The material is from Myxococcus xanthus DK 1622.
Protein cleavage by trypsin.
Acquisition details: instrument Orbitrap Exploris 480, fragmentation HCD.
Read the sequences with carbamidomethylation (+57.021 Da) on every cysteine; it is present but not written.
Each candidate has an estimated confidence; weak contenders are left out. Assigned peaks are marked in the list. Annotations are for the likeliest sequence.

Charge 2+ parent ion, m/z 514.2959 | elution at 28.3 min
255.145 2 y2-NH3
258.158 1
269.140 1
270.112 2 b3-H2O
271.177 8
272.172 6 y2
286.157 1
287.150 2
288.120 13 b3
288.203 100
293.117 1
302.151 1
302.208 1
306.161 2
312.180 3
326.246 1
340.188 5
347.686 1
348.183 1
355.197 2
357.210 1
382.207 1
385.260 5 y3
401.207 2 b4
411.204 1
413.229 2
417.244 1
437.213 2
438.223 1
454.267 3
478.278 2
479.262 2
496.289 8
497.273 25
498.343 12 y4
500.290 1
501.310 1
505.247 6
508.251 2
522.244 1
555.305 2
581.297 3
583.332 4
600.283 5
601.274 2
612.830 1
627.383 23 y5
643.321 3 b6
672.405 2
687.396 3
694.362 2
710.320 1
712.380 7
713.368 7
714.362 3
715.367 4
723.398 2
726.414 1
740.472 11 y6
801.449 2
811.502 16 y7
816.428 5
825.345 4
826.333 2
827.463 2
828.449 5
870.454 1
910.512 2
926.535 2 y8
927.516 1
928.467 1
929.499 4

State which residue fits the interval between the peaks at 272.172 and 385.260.
Gap: 113.088 | Match: leucine or isoleucine (L/I) | Residue mass: 113.084

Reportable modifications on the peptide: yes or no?
No, none.

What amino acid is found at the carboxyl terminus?
The residue is arginine (R).

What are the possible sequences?
TDALELLPR
Chance of being right: 90%
Alternatives: none
Probable second peptide in the scan: DSLHEQDMWVVEGLTHR, charge 4, m/z 513.75; its peaks: y2 312.180, y3 413.229, y5 583.332, y6 712.380, b7 825.345, y8 910.512